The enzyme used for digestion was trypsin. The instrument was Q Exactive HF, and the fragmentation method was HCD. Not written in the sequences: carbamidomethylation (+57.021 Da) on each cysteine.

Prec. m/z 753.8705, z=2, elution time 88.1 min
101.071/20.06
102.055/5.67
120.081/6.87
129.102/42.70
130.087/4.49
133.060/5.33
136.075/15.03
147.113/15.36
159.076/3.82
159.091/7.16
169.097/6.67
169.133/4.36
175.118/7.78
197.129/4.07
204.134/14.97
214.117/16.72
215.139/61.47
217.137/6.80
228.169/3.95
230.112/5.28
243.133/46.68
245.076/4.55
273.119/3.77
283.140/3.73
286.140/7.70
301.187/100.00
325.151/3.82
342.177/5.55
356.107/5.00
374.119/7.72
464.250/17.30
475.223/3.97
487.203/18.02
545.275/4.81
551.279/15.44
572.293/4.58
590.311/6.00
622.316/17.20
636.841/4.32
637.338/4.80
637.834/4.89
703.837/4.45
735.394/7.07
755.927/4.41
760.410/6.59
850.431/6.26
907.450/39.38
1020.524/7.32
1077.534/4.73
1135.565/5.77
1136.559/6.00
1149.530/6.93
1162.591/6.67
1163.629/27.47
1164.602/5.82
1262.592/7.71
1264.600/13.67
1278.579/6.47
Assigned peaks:
m/z 102.06: Imm-E
m/z 129.10: y1-H2O
m/z 130.09: y1-NH3
m/z 136.08: Imm-Y
m/z 147.11: y1
m/z 159.08: internal AS
m/z 204.13: y2
m/z 215.14: a2
m/z 243.13: b2
m/z 245.08: internal ED
m/z 286.14: internal DLG
m/z 301.19: y3
m/z 356.11: internal EED-H2O
m/z 374.12: internal EED
m/z 464.25: y4
m/z 487.20: b4
m/z 551.28: y5
m/z 622.32: y6
m/z 735.39: y7
m/z 850.43: y8
m/z 907.45: y9
m/z 1020.52: y10
m/z 1135.57: y11
m/z 1136.56: y11 13C
m/z 1264.60: y12
Putative IDs:
* IEEDLGDIASYPGK (prob. 99%)
PTMs: none; Chemical formula: C66H103N15O25; Share of listed intensity explained: 68%; Backbone bonds with an ion: 12 of 13; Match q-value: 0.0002; Residues whose order the peaks leave open: I1-E2